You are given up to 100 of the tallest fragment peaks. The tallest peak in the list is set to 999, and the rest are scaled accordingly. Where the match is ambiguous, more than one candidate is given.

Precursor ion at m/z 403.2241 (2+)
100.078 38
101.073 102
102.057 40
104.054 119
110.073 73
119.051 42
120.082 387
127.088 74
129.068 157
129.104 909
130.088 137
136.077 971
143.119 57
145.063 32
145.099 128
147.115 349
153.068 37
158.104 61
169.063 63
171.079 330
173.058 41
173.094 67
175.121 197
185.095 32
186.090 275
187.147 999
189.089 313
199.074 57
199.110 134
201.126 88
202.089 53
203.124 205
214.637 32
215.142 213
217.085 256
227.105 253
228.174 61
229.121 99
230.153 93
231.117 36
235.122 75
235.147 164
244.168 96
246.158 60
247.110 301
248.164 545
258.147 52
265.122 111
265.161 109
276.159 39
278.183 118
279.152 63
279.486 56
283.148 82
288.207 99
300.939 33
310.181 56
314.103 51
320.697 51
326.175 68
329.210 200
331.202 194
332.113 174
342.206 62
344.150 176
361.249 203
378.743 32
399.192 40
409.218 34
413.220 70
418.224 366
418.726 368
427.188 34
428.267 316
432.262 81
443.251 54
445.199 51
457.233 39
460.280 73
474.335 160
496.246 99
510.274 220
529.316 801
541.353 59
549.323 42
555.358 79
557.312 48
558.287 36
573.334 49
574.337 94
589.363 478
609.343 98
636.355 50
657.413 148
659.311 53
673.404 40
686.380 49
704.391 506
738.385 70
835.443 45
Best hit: TDDLITK - almost certain
Chemical formula: C34H60N8O14
Calculated monoisotopic mass: 804.4229 Da
Precursor error: +13.3 ppm
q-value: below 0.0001
From protein: 6-phosphogluconate dehydrogenase, decarboxylating (gndA, A0AB35FZZ9)
Species: Leuconostoc gelidum
Observed mass: 804.434 Da
Order taken from the database: none
Fragment ions: 129.104 is y1-H2O; 130.088 is y1-NH3; 147.115 is y1; 189.089 is a2; 199.074 is b2-H2O; 217.085 is b2; 230.153 is y2-H2O; 248.164 is y2; 314.103 is b3-H2O; 332.113 is b3; 342.206 is int(DLI); 344.150 is int(DDL); 361.249 is y3; 427.188 is b4-H2O; 445.199 is b4; 457.233 is int(DDLI); 474.335 is y4; 558.287 is b5; 589.363 is y5; 686.380 is y6-H2O; 704.391 is y6

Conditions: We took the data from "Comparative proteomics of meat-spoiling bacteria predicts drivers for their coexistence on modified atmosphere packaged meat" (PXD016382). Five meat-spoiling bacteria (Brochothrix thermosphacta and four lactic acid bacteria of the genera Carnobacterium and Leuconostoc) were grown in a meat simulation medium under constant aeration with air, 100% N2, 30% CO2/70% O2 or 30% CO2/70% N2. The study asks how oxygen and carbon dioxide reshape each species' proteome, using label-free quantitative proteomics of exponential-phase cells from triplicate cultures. Conditions of this sample: material: bacterial cells; medium: meat simulation medium; time: exponential growth phase. Cleaved with trypsin. Which instrument and fragmentation? Q Exactive HF-X and HCD.